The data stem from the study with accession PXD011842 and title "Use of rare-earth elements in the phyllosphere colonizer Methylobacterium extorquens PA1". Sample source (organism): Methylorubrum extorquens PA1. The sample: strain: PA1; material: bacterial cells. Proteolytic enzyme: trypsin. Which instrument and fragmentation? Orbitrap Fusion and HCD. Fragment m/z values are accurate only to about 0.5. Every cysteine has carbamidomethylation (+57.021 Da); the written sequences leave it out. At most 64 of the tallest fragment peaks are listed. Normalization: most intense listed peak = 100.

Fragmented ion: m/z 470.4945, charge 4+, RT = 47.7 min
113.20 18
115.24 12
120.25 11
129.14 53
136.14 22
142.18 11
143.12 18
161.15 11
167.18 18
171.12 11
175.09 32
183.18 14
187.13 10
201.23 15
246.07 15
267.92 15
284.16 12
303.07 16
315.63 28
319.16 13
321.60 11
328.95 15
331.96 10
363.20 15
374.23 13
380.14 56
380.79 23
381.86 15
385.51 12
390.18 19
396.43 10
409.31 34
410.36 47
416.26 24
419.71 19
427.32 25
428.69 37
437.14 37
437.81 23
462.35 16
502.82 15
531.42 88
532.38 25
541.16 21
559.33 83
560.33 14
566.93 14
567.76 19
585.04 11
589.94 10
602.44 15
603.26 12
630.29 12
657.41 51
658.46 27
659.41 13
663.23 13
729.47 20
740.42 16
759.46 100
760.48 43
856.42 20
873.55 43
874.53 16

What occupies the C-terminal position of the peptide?
Arginine, i.e. R.

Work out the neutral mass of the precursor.
First m/z − 1.00728, then × 4: 1877.949 Da.

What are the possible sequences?
EGVKYVAAGMNPMDLKR (firm)

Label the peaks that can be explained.
136.14: immonium Y
175.09: y1
187.13: b2
303.07: y2
331.96: y5++
374.23: b7++
416.26: y3
502.82: y8++
531.42: y4 or y9++
559.33: b5-H2O or y15-H2O+++
566.93: y10++
602.44: y11++
729.47: b7-H2O
759.46: y6
760.48: y6 iso1
873.55: y7
874.53: y7 iso1

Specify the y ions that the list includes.
y1, y2, y3, y5, y6, y7, y8, y10 and y11.

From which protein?
60 kDa chaperonin (TK0001_5830, A0A2N9AYJ1), residues 102 to 118.

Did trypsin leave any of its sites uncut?
Cleavage did not occur after K4 and K16; the total is 2.